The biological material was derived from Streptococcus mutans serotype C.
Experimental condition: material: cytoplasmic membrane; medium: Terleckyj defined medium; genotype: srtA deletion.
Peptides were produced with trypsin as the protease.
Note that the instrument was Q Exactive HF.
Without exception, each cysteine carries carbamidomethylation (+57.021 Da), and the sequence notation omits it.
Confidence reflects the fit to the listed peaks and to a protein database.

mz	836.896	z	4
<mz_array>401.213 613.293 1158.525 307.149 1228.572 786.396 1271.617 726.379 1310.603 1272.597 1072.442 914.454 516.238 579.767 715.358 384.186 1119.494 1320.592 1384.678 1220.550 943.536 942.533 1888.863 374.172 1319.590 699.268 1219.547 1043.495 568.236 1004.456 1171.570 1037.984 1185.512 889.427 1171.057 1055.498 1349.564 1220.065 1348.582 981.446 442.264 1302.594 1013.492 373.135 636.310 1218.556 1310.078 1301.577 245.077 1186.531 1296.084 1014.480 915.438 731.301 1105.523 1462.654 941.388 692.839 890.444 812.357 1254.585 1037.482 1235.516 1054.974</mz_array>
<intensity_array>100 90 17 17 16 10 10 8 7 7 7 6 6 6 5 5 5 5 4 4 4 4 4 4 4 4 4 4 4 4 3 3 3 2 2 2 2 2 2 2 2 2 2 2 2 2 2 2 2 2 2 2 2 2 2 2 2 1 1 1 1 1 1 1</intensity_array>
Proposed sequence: EARSQSRLTTLDYAEQ[Deamidated]IFDDFMELHGDR
Chance of being right: 0.20
Other candidates: EARSQSRLTTLDYAEQIFDDFMELHGDR as its M+1 isotope (0.05); something unlisted (0.75)
Neutral mass: 3343.555 Da
Peak annotations, assuming the first: 1158.53: y19^2+, 1119.49: y9, 1004.46: y8, 1171.06: b20^2+, 1301.58: b22-NH3^2+, 812.36: y13^2+